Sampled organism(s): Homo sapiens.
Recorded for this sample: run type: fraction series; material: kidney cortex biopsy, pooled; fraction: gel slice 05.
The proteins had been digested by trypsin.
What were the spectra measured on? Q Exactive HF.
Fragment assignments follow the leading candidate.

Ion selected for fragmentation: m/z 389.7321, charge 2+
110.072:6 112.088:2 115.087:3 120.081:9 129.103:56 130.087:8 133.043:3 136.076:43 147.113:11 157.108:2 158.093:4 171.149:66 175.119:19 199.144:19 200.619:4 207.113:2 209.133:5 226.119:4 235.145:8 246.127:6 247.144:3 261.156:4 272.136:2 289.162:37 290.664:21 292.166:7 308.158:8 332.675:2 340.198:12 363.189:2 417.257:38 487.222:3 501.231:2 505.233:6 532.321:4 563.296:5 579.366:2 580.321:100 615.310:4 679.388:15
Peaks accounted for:
* 112.088 = imm. R-NH3
* 136.076 = imm. Y
* 157.108 = y1-H2O
* 158.093 = y1-NH3
* 171.149 = a2
* 175.119 = y1
* 199.144 = b2
* 200.619 = y4-NH3^2
* 209.133 = y4^2
* 272.136 = y3-NH3
* 289.162 = y3
* 290.664 = y5^2
* 292.166 = int(YK)
* 340.198 = y6^2
* 417.257 = y4
* 563.296 = y5-NH3
* 580.321 = y5
* 679.388 = y6
Possible sequences:
#1 VVYKGGR (confidence 0.99)
Modifications: none
Elemental formula: C35H59N11O9
Monoisotopic mass: 777.4497 Da
Share of listed intensity explained: 72%
Bond coverage: 5 of 6
Protein match: Collagen alpha-3(VI) chain (COL6A3, P12111)
Location: 1709-1715
Species: Homo sapiens
Precursor neutral mass: 777.450 Da